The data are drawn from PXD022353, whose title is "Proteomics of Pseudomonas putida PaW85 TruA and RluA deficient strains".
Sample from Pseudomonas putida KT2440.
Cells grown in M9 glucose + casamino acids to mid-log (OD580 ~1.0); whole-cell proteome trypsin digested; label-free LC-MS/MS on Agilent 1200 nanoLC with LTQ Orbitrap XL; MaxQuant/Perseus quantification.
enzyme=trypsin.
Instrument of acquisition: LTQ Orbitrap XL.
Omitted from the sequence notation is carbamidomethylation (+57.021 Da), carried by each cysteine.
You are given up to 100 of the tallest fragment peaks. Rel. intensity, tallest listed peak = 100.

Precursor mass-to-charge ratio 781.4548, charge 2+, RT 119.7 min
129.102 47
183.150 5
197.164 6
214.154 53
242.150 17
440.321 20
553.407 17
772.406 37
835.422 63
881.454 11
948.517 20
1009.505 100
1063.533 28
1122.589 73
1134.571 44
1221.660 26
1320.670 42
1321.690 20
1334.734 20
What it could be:
1. KVLVIGASSGYGLAAR - strong
Molecular formula: C70H120N20O20
Theoretical neutral mass: 1560.8988 Da
Explained intensity: 41%
Bonds covered: 5 of 15
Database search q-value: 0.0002
Protein match: Enoyl-[acyl-carrier-protein] reductase [NADH] (fabV, Q88E33)
Measured neutral mass: 1560.895 Da
Fragment ions:
440.321	b4
553.407	b5
881.454	y9
1009.505	y11
1122.589	y12
1221.660	y13
1334.734	y14
Likely also present: QISVADIGTSTVQSR (2+, m/z 781.41): b2 242.150, y8 835.422, y10 1063.533, y11 1134.571, y13 1320.670